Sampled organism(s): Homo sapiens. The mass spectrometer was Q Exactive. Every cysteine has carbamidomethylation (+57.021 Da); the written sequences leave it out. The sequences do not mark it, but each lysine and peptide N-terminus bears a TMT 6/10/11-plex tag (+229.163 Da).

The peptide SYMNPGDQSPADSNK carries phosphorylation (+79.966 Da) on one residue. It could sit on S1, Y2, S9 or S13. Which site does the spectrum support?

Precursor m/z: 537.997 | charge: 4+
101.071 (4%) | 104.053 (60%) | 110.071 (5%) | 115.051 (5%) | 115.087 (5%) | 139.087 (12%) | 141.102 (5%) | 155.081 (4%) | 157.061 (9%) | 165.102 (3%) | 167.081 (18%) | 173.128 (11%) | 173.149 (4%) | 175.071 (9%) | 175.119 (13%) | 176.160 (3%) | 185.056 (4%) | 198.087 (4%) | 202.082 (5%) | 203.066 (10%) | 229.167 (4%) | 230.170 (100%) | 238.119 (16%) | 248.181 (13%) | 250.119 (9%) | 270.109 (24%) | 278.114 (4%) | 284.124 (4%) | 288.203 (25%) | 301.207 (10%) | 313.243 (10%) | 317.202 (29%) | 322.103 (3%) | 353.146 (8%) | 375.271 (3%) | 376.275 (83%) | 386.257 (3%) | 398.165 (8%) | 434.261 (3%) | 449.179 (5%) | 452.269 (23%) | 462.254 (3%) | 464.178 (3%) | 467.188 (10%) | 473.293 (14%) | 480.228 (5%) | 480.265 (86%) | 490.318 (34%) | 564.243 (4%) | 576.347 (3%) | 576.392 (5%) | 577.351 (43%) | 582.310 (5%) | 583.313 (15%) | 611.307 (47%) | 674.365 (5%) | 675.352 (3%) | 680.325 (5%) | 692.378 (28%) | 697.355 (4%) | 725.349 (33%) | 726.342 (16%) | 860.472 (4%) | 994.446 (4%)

The modification resides on S9; written in full, SYMNPGDQS[Phospho]PADSNK. Localization to S9 is in line with y3+ at 577.351, y4+ at 692.378 and y6+ at 860.472; localization to S13 is not. S9 accounts for b2+ at 480.265, b3+ at 611.307 and b4+ at 725.349, which Y2 cannot do. S9 fits b2+ at 480.265, b3+ at 611.307 and b4+ at 725.349; the alternative, S1, fails to.

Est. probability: 99%
Ion assignments: 376.28 is y1+; 490.32 is y2+; 577.35 is y3+; 692.38 is y4+; 860.47 is y6+; 317.20 is b1+; 480.27 is b2+; 611.31 is b3+; 725.35 is b4+; 994.45 is b7+; 473.29 is y2-NH3+; 674.37 is y4-H2O+; 675.35 is y4-NH3+; 462.25 is b2-H2O+; 452.27 is a2+; 583.31 is a3+; 697.36 is a4+; 155.08 is internal-PG; 175.07 is internal-DS-CO; 185.06 is internal-DS-H2O; 202.08 is internal-SN; 203.07 is internal-DS; 270.11 is internal-PGD; 284.12 is internal-PAD; 398.17 is internal-PGDQ; 101.07 is imm Q; 104.05 is imm M; 230.17 is cleaved tag; 726.34 is b4+ M+1